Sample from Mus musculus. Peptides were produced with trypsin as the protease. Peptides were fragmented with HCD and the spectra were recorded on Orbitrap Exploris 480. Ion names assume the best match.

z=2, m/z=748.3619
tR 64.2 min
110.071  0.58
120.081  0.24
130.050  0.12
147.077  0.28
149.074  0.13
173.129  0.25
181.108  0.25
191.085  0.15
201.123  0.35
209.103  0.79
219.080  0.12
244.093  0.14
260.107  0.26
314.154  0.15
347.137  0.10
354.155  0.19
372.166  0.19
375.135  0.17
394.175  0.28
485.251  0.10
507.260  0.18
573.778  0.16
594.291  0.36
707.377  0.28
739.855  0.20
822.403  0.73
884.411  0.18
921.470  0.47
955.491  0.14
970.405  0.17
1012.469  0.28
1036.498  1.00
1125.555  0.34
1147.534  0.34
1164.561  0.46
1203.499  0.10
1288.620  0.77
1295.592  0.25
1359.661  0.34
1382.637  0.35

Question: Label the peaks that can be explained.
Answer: a2 at 173.129 | internal SM-CO at 191.085 | b2 at 201.123 | internal SM at 219.080 | internal QD at 244.093 | internal MQ at 260.107 | b3-H2O at 314.154 | internal SMQ at 347.137 | internal MQD at 375.135 | y4 at 394.175 | y5 at 507.260 | y11-H2O++ at 573.778 | y6 at 594.291 | y7 at 707.377 | y8 at 822.403 | b8-H2O at 884.411 | y9 at 921.470 | y10 at 1036.498 | y11-NH3 at 1147.534 | y11 at 1164.561 | y12 at 1295.592 | y13 at 1382.637

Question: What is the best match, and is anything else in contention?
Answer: ISMQDVDLSLGSCK (confident, 99%)